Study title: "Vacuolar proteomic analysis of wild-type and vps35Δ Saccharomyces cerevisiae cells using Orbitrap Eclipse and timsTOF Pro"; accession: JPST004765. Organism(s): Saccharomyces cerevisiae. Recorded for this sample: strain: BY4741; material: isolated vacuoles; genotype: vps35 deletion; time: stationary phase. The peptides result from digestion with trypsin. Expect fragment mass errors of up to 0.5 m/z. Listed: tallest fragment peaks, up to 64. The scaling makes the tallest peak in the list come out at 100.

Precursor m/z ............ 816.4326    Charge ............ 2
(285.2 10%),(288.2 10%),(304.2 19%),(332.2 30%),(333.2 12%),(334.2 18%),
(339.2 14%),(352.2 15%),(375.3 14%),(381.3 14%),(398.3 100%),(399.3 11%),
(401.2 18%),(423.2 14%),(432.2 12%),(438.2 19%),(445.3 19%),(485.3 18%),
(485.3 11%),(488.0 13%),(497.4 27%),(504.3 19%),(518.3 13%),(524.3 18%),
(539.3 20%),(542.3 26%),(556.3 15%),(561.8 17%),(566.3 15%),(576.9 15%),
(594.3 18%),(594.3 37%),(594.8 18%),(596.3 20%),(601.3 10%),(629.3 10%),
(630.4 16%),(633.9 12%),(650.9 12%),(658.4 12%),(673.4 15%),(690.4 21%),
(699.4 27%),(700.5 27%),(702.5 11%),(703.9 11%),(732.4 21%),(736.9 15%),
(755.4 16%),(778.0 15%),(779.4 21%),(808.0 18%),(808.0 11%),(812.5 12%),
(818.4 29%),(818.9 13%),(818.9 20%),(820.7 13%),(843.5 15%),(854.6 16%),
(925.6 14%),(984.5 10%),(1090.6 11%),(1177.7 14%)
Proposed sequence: HFISGFQDAEVILR
Posterior probability: 0.99
PTMs: none
Chemical formula: C75H114N20O21
Theoretical neutral mass: 1630.8467 Da
Intensity explained: 24%
Observed mass: 1630.851 Da
Assigned peaks: 285.2 -> b(2)+, 288.2 -> y(2)+, 398.3 -> b(3)+, 399.3 -> b(3)+ isotope, 401.2 -> y(3)+, 485.3 -> b(4)+, 524.3 -> b(5)-H2O+, 542.3 -> b(5)+, 629.3 -> y(5)+, 700.5 -> y(6)+, 925.6 -> y(8)-H2O+, 1090.6 -> y(9)+